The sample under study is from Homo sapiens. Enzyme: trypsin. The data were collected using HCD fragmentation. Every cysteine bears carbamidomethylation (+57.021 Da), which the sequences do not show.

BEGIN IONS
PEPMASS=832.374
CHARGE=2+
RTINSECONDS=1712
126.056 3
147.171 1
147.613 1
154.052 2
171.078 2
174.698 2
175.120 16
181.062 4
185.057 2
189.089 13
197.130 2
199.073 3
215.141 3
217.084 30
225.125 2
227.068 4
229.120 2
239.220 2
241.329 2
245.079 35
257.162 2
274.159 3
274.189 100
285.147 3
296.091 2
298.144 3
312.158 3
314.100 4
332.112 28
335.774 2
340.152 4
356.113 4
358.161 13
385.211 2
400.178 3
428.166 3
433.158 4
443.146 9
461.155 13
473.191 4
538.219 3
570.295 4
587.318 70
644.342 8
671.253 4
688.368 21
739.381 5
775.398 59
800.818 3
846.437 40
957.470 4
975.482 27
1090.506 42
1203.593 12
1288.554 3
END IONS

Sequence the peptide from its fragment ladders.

Charge 2+ and m/z 832.374 put the neutral mass of the precursor at 1662.733 Da.

Reading from the C-terminal end, the y series starts at water plus a proton (19.018):
y1 175.120: +156.102 = R
y2 274.189: +99.069 = V
y? 587.318: +313.129 = residues left unassigned
y? 688.368: +101.050 = T
y? 775.398: +87.030 = S
y? 846.437: +71.039 = A
y? 975.482: +129.045 = perhaps E
y? 1090.506: +115.024 = D
y? 1203.593: +113.087 = L/I
MH+ exceeds the last y ion by 460.15, corresponding to residues left unassigned

For the b series, read from the N-terminus and start from a proton (1.007):
b2 217.084: +216.077 = a gap that may be D + T, or E + S (this step gives no order)
b3 332.112: +115.028 = D
b4 461.155: +129.043 = E

Putting the steps together: (216.077 Da)DELD(129.045 Da)AST(313.129 Da)VR. This is not a full sequence. I and L are not distinguished.

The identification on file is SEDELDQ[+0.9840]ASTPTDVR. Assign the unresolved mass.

SE accounts for the 216.077 gap (calc. 216.075).
Q[+0.9840] accounts for the 129.045 gap (calc. 129.043).
PTD accounts for the 313.129 gap (calc. 313.127).
Total: 1662.722 Da calculated, 1662.733 Da from the precursor.

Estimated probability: 99%
Matched peaks:
  175.120 y1
  189.089 a2
  199.073 b2-18
  217.084 b2
  227.068 int ED-18
  229.120 int LD
  245.079 int ED
  257.162 y2-17
  274.189 y2
  314.100 b3-18
  332.112 b3
  340.152 int DEL-18
  358.161 int DEL
  433.158 a4
  443.146 b4-18
  461.155 b4
  473.191 int DELD
  570.295 y5-17
  587.318 y5
  671.253 b6-18
  688.368 y6
  775.398 y7
  846.437 y8
  957.470 y9-18
  975.482 y9
  1090.506 y10
  1203.593 y11